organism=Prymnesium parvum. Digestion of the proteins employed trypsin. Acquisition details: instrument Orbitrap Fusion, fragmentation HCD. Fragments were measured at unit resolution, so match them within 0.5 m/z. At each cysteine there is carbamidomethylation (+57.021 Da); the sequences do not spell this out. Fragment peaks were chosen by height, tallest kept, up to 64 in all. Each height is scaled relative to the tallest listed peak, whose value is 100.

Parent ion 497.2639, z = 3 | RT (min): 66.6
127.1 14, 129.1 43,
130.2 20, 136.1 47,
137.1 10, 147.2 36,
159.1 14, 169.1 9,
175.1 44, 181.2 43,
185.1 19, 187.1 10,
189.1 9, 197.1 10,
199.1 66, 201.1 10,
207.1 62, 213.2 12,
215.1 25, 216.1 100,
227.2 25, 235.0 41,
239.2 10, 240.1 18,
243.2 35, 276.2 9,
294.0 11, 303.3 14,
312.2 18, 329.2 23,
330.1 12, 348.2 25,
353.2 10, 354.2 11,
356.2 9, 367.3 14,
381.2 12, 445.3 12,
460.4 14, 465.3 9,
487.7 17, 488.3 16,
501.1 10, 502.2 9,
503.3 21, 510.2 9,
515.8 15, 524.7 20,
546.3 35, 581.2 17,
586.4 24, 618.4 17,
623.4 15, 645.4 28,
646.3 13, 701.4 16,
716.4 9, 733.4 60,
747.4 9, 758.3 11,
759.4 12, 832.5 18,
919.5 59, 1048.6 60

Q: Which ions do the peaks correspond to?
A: 175.1 (y1), 216.1 (b2), 303.3 (y2), 312.2 (b3-NH3), 329.2 (b3), 367.3 (y6(2+)), 460.4 (y8(2+)), 503.3 (y4), 524.7 (y9(2+)), 581.2 (y10(2+)), 618.4 (y5), 733.4 (y6), 832.5 (y7), 919.5 (y8), 1048.6 (y9)

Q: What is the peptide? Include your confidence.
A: SQIIESVDDSLKR
Confidence: almost certain
Other possibilities: none